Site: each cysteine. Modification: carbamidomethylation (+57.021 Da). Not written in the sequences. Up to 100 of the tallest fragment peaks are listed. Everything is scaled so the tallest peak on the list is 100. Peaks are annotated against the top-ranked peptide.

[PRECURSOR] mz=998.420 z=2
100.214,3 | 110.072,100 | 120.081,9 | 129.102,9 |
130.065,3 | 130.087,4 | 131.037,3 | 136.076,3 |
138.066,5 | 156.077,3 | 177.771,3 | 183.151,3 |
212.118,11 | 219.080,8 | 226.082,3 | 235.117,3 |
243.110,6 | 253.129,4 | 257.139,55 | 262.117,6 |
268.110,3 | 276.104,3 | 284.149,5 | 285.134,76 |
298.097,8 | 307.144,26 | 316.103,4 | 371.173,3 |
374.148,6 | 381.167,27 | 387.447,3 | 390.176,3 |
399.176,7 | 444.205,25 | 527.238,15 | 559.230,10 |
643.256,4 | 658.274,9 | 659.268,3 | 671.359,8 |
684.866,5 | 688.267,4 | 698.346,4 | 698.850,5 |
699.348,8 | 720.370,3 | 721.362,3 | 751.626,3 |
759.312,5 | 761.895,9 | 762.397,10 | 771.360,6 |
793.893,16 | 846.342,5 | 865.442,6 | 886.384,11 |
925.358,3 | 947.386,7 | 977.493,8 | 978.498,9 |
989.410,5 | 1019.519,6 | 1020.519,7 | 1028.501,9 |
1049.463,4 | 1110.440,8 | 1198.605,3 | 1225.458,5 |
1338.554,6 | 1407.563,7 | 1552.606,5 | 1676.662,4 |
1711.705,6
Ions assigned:
307.144  y2
444.205  y3
559.230  y4
688.267  y5
759.312  y6
846.342  y7
947.386  y8
1110.440  y9
1225.458  y10
1338.554  y11
1711.705  y14
285.134  b2
399.176  b3
527.238  b4
658.274  b5
771.360  b6
886.384  b7
1049.463  b8
925.358  b15 2+
129.102  y1-H2O
130.087  y1-NH3
381.167  b3-H2O
257.139  a2
989.410  parent-H2O 2+
243.110  NQ internal
262.117  FN internal
298.097  HC internal
374.148  NQM internal
390.176  FNQ internal
110.072  imm H
120.081  imm F
136.076  imm Y
Candidate: HFNQMLDYTSAEN[Deamidated]HCK (confidence 99%)
Mods: deamidation on N13
Monoisotopic mass: 1994.8251 Da
Intensity explained: 68%
Bonds covered: 14 of 15
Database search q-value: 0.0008
Organism: Salmo salar
Measured neutral mass: 1994.825 Da
Order taken from the database: H1-F2

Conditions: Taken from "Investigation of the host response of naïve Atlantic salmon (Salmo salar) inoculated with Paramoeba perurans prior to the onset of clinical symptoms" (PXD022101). The material is from Salmo salar. Digest: trypsin. Fragment spectra were generated by HCD and measured on Q Exactive.